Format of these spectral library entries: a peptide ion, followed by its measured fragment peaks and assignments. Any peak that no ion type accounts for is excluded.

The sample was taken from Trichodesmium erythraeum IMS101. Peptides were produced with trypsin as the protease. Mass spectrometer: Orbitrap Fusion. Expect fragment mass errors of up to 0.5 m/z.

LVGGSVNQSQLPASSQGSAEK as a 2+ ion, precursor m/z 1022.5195
	185.1 | 7 (a2)
	258.1 | 4 (y2-H2O)
	347.1 | 4 (y3)
	396.2 | 4 (b5-H2O)
	434.2 | 7 (y4)
	473.2 | 4 (y5-H2O)
	491.3 | 18 (y5)
	492.2 | 6 (y5 isotope)
	496.3 | 4 (b6-NH3)
	602.3 | 6 (y6-NH3)
	610.3 | 4 (b7-NH3)
	706.3 | 13 (y7)
	755.4 | 6 (b8)
	793.3 | 11 (y8)
	794.4 | 6 (y8 isotope)
	859.5 | 4 (y17 2+)
	864.4 | 8 (y9)
	943.5 | 6 (y10-H2O)
	961.5 | 100 (y10)
	962.5 | 49 (y10 isotope)
	1074.5 | 23 (y11)
	1075.4 | 10 (y11 isotope)
	1185.6 | 4 (y12-NH3)
	1202.5 | 4 (y12)
	1289.5 | 15 (y13)
	1290.6 | 6 (y13 isotope)
Est. probability: 99%

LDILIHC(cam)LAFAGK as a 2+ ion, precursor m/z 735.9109
	147.1 | 28 (y1)
	186.1 | 15 (y2-H2O)
	187.1 | 18 (y2-NH3)
	201.1 | 44 (a2)
	204.1 | 54 (y2)
	229.1 | 46 (b2)
	275.2 | 37 (y3)
	342.1 | 100 (b3)
	422.2 | 33 (y4)
	427.3 | 20 (a4)
	452.2 | 41 (y8 2+)
	455.2 | 29 (b4)
	493.3 | 19 (y5)
	606.3 | 33 (y6)
	766.3 | 59 (y7)
	767.3 | 33 (y7 isotope)
	865.4 | 30 (b7)
	903.4 | 60 (y8)
	904.4 | 37 (y8 isotope)
	1016.5 | 20 (y9)
	1049.5 | 24 (b9)
Est. probability: 99%